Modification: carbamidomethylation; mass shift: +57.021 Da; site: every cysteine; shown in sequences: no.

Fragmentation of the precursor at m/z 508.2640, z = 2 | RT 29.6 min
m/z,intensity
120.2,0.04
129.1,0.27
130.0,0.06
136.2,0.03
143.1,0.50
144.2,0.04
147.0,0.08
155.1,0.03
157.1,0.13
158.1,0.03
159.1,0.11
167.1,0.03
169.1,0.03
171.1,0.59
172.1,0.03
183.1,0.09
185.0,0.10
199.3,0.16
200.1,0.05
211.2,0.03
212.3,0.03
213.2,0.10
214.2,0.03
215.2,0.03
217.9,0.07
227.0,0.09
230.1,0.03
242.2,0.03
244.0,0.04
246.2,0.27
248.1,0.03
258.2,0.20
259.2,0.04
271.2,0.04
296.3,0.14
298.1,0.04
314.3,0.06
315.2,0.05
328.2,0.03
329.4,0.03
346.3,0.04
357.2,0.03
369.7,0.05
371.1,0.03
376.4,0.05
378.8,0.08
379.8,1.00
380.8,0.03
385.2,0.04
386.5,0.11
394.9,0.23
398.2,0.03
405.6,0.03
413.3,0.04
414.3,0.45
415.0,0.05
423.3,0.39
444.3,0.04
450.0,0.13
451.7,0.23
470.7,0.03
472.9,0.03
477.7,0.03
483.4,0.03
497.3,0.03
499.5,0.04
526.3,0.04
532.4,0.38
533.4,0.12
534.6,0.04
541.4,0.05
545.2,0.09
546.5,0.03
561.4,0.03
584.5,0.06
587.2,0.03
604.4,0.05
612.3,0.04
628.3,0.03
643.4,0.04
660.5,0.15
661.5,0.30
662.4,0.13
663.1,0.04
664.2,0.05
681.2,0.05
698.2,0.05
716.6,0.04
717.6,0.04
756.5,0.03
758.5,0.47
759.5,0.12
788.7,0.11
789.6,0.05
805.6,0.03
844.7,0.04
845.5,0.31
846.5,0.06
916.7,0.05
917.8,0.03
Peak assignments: y3 at 346.3, y4 at 532.4, y5 at 661.5, y6 at 758.5, y6++ at 379.8, y7 at 845.5, y7++ at 423.3, b2 at 171.1, b3 at 258.2, y1-H2O at 129.1, y3-H2O at 328.2, y5-H2O at 643.4, y7-H2O++ at 414.3, y8-H2O++ at 450.0, a2 at 143.1, immonium W at 159.1, y4 isotope at 533.4, y5 isotope at 662.4, y6 isotope at 759.5, y7 isotope at 846.5
Top hit: VASPEWQAK, very high
Chemical formula: C46H70N12O14
Mass error: +0.0 ppm
Matched intensity: 55%
Cleavages seen: 5 of 8
Source protein: Probable malate:quinone oxidoreductase (mqo, A0A2N9AV24)
Location: 499-507
Organism: Methylorubrum extorquens
Neutral mass: 1014.513 Da
Order taken from the database: V1-A2, Q7-K9

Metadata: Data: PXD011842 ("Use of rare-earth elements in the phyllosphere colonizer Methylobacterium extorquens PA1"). The sample under study is from Methylorubrum extorquens PA1. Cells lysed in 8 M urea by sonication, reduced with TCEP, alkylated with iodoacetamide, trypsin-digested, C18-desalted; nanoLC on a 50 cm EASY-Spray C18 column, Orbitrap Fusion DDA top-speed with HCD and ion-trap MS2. Sample details: strain: PA1; material: bacterial cells. Proteolysis: trypsin. How were the spectra acquired? On Orbitrap Fusion, using HCD. Fragment m/z values are accurate only to about 0.5.